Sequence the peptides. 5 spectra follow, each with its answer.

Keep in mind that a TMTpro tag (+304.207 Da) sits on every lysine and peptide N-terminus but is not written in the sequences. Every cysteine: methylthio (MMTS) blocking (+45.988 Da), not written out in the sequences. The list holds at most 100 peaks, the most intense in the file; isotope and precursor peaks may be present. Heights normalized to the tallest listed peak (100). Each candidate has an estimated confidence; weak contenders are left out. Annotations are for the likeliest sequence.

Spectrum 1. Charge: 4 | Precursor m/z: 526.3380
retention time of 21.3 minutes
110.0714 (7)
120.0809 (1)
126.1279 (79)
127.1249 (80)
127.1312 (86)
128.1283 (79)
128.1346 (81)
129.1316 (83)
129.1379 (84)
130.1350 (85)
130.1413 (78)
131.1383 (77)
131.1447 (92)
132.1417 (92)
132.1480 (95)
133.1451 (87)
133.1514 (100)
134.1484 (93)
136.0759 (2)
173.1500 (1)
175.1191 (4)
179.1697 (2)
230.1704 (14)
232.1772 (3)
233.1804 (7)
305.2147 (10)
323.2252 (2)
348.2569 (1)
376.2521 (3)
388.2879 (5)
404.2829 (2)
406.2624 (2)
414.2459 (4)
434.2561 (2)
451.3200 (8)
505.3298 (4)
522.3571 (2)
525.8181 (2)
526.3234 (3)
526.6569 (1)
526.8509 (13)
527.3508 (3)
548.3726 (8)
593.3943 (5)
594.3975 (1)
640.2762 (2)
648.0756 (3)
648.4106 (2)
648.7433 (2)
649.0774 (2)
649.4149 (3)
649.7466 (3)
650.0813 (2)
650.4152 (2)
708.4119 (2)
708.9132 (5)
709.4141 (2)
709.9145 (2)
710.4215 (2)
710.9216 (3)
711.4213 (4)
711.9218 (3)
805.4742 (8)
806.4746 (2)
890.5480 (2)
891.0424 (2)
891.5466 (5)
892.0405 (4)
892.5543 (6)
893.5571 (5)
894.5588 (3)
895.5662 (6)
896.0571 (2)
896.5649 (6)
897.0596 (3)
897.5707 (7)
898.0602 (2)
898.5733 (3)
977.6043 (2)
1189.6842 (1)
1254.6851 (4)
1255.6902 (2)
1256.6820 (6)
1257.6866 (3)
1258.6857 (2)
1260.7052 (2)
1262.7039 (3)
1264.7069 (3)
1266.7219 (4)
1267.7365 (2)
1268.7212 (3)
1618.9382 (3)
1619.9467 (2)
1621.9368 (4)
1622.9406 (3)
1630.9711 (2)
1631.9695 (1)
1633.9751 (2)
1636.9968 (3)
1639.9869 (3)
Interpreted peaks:
- 451.3200: y1 +K
- 522.3571: y2 +A
- 593.3943: y3 +A
- 805.4742: y5 +PD
- 376.2521: b1 +A
- 505.3298: y2-NH3
- 348.2569: a1
- 305.2147: intact tag
- 126.1279: tag reporter
- 127.1249: tag reporter
- 127.1312: tag reporter
- 128.1283: tag reporter
- 128.1346: tag reporter
- 129.1316: tag reporter
- 129.1379: tag reporter
- 130.1350: tag reporter
- 130.1413: tag reporter
- 131.1383: tag reporter
- 131.1447: tag reporter
- 132.1417: tag reporter
- 132.1480: tag reporter
- 133.1451: tag reporter
- 133.1514: tag reporter
- 134.1484: tag reporter
- 594.3975: y3 13C
- 806.4746: y5 13C
Potential peptides:
1) AKGKPDAAK (confidence 90%)
Calculated mass: 2101.3365 Da | Explained intensity: 85% | From protein: High mobility group protein B1 (HMGB1, P09429) | Species: Homo sapiens

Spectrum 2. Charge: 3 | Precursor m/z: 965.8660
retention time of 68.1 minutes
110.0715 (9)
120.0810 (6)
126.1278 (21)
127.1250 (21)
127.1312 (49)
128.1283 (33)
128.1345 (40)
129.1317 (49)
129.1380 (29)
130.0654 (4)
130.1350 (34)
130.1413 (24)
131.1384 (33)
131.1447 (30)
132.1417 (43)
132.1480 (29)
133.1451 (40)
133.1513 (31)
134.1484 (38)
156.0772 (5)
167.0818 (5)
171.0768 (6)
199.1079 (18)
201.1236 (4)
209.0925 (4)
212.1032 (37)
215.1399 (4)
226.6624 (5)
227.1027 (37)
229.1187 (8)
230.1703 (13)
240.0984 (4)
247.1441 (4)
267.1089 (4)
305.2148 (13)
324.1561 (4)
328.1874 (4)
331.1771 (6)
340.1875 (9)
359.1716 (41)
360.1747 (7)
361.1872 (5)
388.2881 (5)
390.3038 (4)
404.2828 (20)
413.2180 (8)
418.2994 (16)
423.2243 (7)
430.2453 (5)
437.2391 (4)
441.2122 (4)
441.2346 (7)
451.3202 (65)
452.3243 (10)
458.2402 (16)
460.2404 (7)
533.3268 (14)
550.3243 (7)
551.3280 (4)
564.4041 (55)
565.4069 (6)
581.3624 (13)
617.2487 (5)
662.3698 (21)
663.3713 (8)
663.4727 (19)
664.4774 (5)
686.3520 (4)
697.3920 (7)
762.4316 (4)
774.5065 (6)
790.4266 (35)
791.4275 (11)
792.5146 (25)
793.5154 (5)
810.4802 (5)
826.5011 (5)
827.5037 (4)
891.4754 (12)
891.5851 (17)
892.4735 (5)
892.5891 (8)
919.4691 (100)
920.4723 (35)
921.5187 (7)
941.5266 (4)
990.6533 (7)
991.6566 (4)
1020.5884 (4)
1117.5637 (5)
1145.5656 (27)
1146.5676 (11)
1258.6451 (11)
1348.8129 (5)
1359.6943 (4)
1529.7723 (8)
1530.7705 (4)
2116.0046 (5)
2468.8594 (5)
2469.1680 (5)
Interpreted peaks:
- 451.3202: y1 +K
- 564.4041: y2 +I
- 663.4727: y3 +V
- 792.5146: y4 +E
- 891.5851: y5 +V
- 990.6533: y6 +V
- 1348.8129: y9 +PNF
- 404.2828: b1 +V
- 533.3268: b2 +E
- 662.3698: b3 +E
- 790.4266: b4 +Q
- 919.4691: b5 +E
- 1145.5656: b7 +PE
- 1258.6451: b8 +L
- 1359.6943: b9 +T
- 774.5065: y4-H2O
- 1529.7723: b11-H2O
- 762.4316: a4
- 891.4754: a5
- 1117.5637: a7
- 199.1079: int TP
- 201.1236: int VE-CO
- 209.0925: int EP-H2O
- 212.1032: int PN
- 215.1399: int LT
- 227.1027: int EP
- 229.1187: int VE
- 247.1441: int FV
- 328.1874: int VVE
- 340.1875: int PEL
- 359.1716: int PNF
- 361.1872: int NFV
- 441.2346: int PELT
- 458.2402: int PNFV
- 686.3520: int PNFVVE
- 120.0810: immonium F
- 305.2148: intact tag
- 126.1278: tag reporter
- 127.1250: tag reporter
- 127.1312: tag reporter
- 128.1283: tag reporter
- 128.1345: tag reporter
- 129.1317: tag reporter
- 129.1380: tag reporter
- 130.1350: tag reporter
- 130.1413: tag reporter
- 131.1384: tag reporter
- 131.1447: tag reporter
- 132.1417: tag reporter
- 132.1480: tag reporter
- 133.1451: tag reporter
- 133.1513: tag reporter
- 134.1484: tag reporter
- 360.1747: int PNF 13C
- 452.3243: y1 13C
- 565.4069: y2 13C
- 663.3713: b3 13C
- 664.4774: y3 13C
- 791.4275: b4 13C
- 793.5154: y4 13C
- 892.4735: a5 13C
- 892.5891: y5 13C
- 920.4723: b5 13C
- 991.6566: y6 13C
- 1146.5676: b7 13C
- 1530.7705: b11-H2O 13C
Potential peptides:
1) VEEQEPELTSTPNFVVEVIK (confidence 99%)
Calculated mass: 2894.5774 Da | Explained intensity: 87% | From protein: Complement component 1 Q subcomponent-binding protein, mitochondrial (C1QBP, Q07021) | Species: Homo sapiens

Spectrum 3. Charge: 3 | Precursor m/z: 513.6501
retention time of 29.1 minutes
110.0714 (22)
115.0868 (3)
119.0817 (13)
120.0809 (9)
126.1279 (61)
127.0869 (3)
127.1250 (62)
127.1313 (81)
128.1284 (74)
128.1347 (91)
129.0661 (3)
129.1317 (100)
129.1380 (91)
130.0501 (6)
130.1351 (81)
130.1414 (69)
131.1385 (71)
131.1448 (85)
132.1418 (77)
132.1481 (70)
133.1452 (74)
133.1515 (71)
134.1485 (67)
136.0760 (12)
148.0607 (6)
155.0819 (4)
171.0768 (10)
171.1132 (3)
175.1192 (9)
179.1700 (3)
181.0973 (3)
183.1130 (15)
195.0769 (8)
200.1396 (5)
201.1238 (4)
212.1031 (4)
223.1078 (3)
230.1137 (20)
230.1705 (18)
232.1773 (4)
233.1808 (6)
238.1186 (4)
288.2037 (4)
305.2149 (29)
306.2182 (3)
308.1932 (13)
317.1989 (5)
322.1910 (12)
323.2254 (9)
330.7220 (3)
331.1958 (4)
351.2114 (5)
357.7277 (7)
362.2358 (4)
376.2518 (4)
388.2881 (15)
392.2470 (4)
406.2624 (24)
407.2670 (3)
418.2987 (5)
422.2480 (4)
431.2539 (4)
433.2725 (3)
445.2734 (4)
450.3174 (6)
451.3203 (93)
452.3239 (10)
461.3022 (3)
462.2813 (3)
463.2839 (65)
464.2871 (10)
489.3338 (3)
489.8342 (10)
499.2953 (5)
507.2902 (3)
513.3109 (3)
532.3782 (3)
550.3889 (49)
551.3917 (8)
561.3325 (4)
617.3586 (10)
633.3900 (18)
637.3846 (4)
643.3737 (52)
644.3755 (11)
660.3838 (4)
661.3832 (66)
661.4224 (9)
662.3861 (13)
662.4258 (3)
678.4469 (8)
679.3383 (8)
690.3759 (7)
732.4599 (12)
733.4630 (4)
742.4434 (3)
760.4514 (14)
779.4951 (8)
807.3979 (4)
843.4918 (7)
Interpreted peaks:
- 451.3203: y1 +K
- 550.3889: y2 +V
- 678.4469: y3 +Q
- 779.4951: y4 +T
- 406.2624: b1 +T
- 463.2839: b2 +G
- 661.3832: b4 +PT
- 760.4514: b5 +V
- 532.3782: y2-H2O
- 661.4224: y3-NH3
- 445.2734: b2-H2O
- 643.3737: b4-H2O
- 742.4434: b5-H2O
- 843.4918: b6-H2O
- 633.3900: a4
- 732.4599: a5
- 127.0869: int GP-CO
- 155.0819: int GP
- 183.1130: int TV-H2O
- 201.1238: int TV
- 212.1031: int TQ-H2O
- 230.1137: int TQ
- 305.2149: intact tag
- 126.1279: tag reporter
- 127.1250: tag reporter
- 127.1313: tag reporter
- 128.1284: tag reporter
- 128.1347: tag reporter
- 129.1317: tag reporter
- 129.1380: tag reporter
- 130.1351: tag reporter
- 130.1414: tag reporter
- 131.1385: tag reporter
- 131.1448: tag reporter
- 132.1418: tag reporter
- 132.1481: tag reporter
- 133.1452: tag reporter
- 133.1515: tag reporter
- 134.1485: tag reporter
- 306.2182: intact tag 13C
- 407.2670: b1 13C
- 452.3239: y1 13C
- 464.2871: b2 13C
- 551.3917: y2 13C
- 644.3755: b4-H2O 13C
- 662.3861: b4 13C
- 662.4258: y3-NH3 13C
- 733.4630: a5 13C
Potential peptides:
1) TGPTVTQVK (confidence 99%)
Calculated mass: 1537.9325 Da | Explained intensity: 84% | From protein: Treacle protein (TCOF1, Q13428) | Species: Homo sapiens

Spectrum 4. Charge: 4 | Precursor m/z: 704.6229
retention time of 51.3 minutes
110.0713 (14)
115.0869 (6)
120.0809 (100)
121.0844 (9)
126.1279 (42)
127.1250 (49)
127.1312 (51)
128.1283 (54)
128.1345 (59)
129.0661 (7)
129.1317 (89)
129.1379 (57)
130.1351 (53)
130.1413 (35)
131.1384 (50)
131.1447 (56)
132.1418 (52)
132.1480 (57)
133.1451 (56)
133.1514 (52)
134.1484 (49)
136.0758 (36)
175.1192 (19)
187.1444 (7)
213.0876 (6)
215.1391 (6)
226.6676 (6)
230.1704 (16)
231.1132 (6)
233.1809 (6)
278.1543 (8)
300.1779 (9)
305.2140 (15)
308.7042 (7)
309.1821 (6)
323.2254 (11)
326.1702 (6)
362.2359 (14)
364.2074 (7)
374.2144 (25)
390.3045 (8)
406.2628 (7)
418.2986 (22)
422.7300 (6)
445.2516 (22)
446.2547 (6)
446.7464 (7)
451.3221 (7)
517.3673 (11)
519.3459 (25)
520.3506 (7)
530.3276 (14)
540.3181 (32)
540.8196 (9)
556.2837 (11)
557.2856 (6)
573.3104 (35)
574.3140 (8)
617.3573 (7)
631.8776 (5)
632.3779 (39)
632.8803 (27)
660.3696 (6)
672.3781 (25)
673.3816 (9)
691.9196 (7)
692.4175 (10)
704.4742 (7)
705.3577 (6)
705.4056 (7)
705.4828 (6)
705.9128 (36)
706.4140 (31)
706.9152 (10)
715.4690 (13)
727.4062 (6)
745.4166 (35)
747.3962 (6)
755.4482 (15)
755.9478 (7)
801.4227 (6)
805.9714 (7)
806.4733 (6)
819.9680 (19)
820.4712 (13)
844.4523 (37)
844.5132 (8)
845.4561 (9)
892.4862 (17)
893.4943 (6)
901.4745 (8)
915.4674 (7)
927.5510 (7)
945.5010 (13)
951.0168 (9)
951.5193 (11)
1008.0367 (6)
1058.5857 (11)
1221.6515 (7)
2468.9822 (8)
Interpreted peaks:
- 175.1192: y1 +R
- 374.2144: y4 +GAA
- 445.2516: y5 +A
- 573.3104: y6 +Q
- 672.3781: y7 +V
- 801.4227: y8 +E
- 915.4674: y9 +N
- 418.2986: b1 +L
- 517.3673: b2 +V
- 540.3181: b7^2+
- 632.3779: b9^2+ +IA
- 755.4482: b11^2+ +FV
- 819.9680: b12^2+ +E
- 951.0168: b14^2+ +FD
- 1008.0367: b15^2+ +N
- 1221.6515: b19^2+
- 556.2837: y6-NH3
- 390.3045: a1
- 129.0661: int AG
- 110.0713: immonium H
- 120.0809: immonium F
- 305.2140: intact tag
- 126.1279: tag reporter
- 127.1250: tag reporter
- 127.1312: tag reporter
- 128.1283: tag reporter
- 128.1345: tag reporter
- 129.1317: tag reporter
- 129.1379: tag reporter
- 130.1351: tag reporter
- 130.1413: tag reporter
- 131.1384: tag reporter
- 131.1447: tag reporter
- 132.1418: tag reporter
- 132.1480: tag reporter
- 133.1451: tag reporter
- 133.1514: tag reporter
- 134.1484: tag reporter
- 121.0844: immonium F 13C
- 446.2547: y5 13C
- 540.8196: b7^2+ 13C
- 557.2856: y6-NH3 13C
- 574.3140: y6 13C
- 632.8803: b9^2+ 13C
- 673.3816: y7 13C
- 755.9478: b11^2+ 13C
- 820.4712: b12^2+ 13C
- 951.5193: b14^2+ 13C
Potential peptides:
1) LVPGRHDIAFVEFDNEVQAGAAR (confidence 99%)
Calculated mass: 2814.4738 Da | Explained intensity: 71% | From protein: U1 small nuclear ribonucleoprotein A (SNRPA, P09012) | Species: Homo sapiens

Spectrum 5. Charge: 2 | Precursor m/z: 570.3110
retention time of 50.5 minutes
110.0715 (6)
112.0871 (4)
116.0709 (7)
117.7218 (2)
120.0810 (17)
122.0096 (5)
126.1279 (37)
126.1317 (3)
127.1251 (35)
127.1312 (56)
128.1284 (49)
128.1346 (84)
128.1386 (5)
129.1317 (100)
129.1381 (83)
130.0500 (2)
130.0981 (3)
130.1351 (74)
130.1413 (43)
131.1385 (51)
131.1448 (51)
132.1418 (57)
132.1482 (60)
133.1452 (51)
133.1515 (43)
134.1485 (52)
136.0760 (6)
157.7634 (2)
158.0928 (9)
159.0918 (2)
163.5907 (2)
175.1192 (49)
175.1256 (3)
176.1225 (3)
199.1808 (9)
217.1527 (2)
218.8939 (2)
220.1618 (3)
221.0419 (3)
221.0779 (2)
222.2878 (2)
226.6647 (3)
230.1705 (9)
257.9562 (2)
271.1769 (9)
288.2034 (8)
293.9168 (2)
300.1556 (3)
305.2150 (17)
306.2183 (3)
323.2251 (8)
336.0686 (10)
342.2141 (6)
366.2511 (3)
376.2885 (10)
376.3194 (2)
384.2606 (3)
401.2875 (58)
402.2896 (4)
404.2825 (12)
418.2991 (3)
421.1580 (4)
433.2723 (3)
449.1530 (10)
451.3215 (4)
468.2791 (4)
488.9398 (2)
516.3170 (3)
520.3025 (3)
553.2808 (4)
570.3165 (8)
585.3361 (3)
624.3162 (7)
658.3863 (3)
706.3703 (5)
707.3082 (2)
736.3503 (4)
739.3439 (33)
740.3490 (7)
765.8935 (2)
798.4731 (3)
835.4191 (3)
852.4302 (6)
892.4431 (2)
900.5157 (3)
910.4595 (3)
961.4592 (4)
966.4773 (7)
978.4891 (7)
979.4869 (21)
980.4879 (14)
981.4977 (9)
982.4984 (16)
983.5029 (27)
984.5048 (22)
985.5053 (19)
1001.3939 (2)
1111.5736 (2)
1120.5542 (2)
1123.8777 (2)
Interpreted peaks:
- 175.1192: y1 +R
- 288.2034: y2 +I
- 401.2875: y3 +L
- 516.3170: y4 +D
- 736.3503: y6 +CA
- 404.2825: b1 +V
- 553.2808: b2 +C
- 624.3162: b3 +A
- 739.3439: b4 +D
- 852.4302: b5 +L
- 158.0928: y1-NH3
- 271.1769: y2-NH3
- 384.2606: y3-NH3
- 376.2885: a1
- 570.3165: precursor^2+
- 221.0419: int CA
- 300.1556: int ADL
- 336.0686: int CAD
- 449.1530: int CADL
- 112.0871: immonium R-NH3
- 305.2150: intact tag
- 126.1279: tag reporter
- 126.1317: tag reporter
- 127.1251: tag reporter
- 127.1312: tag reporter
- 128.1284: tag reporter
- 128.1346: tag reporter
- 128.1386: tag reporter
- 129.1317: tag reporter
- 129.1381: tag reporter
- 130.1351: tag reporter
- 130.1413: tag reporter
- 131.1385: tag reporter
- 131.1448: tag reporter
- 132.1418: tag reporter
- 132.1482: tag reporter
- 133.1452: tag reporter
- 133.1515: tag reporter
- 134.1485: tag reporter
- 176.1225: y1 13C
- 306.2183: intact tag 13C
- 402.2896: y3 13C
- 740.3490: b4 13C
Potential peptides:
1) VCADLIR (confidence 99%)
Calculated mass: 1138.6163 Da | Explained intensity: 79% | From protein: Small ribosomal subunit protein uS10 (RPS20, P60866) | Species: Homo sapiens

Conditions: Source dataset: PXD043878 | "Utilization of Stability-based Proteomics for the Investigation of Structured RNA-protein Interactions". Sample source (organism): Homo sapiens. For digestion, trypsin was used. Peptides were fragmented with HCD and the spectra were recorded on Orbitrap Exploris 480.